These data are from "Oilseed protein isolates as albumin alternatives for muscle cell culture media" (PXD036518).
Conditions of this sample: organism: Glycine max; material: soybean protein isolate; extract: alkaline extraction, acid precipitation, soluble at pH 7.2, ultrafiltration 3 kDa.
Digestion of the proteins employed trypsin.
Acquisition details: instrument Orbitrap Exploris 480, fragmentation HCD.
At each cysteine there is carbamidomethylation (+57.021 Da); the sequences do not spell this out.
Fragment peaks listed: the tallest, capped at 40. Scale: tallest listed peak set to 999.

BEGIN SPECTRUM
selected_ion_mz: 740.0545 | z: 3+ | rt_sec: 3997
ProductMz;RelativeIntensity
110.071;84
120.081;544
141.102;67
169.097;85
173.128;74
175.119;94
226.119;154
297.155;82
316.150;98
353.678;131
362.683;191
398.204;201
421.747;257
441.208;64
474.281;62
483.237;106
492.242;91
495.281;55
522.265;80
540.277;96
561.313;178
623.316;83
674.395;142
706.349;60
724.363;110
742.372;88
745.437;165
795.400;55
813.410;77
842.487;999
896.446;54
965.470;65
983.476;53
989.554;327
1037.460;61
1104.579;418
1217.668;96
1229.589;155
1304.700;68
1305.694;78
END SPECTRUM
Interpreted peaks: 842.487 (y7) | 120.081 (imm. F) | 1104.579 (y9) | 989.554 (y8) | 421.747 (y7^2) | 561.313 (y4) | 745.437 (y6) | 1229.589 (b13) | 226.119 (b2) | 674.395 (y5) | 724.363 (b8-H2O) | 316.150 (internal-SLD) | 1217.668 (y10) | 540.277 (b6) | 175.119 (y1) | 742.372 (b8) | 169.097 (internal-PA) | 623.316 (b7-H2O) | 297.155 (b3) | 522.265 (b6-H2O) | 1305.694 (y11 iso1) | 813.410 (b9) | 1304.700 (y11) | 141.102 (internal-PA-CO) | 441.208 (b5) | 474.281 (y3) | 495.281 (y8^2) | 795.400 (b9-H2O) | 896.446 (b10-H2O) | 983.476 (b11-H2O)
Peptide: PQAGSVTTATSLDFPALSWLR [0.99]
Mods: none | Chemical formula: C100H156N26O31 | Calculated mass: 2217.1430 Da | Precursor mass error: -0.6 ppm | Protein match: Glycinin G1 (GY1, P04776) | Location: 336-356 | Protein's organism: Glycine max | Termini: one end was not made by the enzyme | Residues the ladder does not order: P1-Q2, G4-S5, W19-L20